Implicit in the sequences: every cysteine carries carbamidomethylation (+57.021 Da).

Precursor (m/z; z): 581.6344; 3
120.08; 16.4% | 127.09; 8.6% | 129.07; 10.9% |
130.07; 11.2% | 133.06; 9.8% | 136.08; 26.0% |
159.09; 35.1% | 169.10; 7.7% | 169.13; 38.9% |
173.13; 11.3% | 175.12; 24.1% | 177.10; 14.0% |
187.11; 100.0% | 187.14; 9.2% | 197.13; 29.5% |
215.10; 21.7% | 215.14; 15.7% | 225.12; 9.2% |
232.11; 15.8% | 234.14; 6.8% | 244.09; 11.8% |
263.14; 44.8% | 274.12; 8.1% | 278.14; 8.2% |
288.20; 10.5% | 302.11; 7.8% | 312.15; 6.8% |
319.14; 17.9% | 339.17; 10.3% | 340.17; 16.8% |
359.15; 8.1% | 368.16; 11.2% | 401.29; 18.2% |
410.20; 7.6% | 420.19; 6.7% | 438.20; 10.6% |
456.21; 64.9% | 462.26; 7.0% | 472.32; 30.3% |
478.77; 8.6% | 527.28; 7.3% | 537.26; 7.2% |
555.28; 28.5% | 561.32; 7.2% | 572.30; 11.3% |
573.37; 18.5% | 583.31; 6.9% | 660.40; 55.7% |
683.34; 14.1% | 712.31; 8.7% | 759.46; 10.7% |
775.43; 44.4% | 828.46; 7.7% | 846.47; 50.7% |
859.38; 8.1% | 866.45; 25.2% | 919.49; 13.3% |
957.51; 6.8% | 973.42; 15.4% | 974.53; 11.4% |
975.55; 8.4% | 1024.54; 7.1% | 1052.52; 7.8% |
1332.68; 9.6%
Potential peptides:
1) DVPVGSDVQADSTALLR | secure, 99%
Modified residues: none
Elemental formula: C73H123N21O28
Precursor error: -1.9 ppm
Explained intensity: 53%
Bonds covered: 13 of 16
Matched peaks: 187.11 -> a(2); 456.21 -> PVGSD internal; 660.40 -> y(6); 846.47 -> y(8); 775.43 -> y(7); 169.13 -> VP-CO internal; 472.32 -> y(4); 197.13 -> VP internal; 555.28 -> b(6); 175.12 -> y(1); 215.10 -> b(2); 573.37 -> y(5); 401.29 -> y(3); 974.53 -> y(9); 288.20 -> y(2); 1332.68 -> y(13); 478.77 -> y(9)-H2O++; 359.15 -> VGSD internal; 828.46 -> y(8)-H2O; 527.28 -> a(6); 537.26 -> b(6)-H2O; 312.15 -> b(3)

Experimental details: Proteolysis: trypsin. Spectra from Q Exactive, fragmentation method HCD.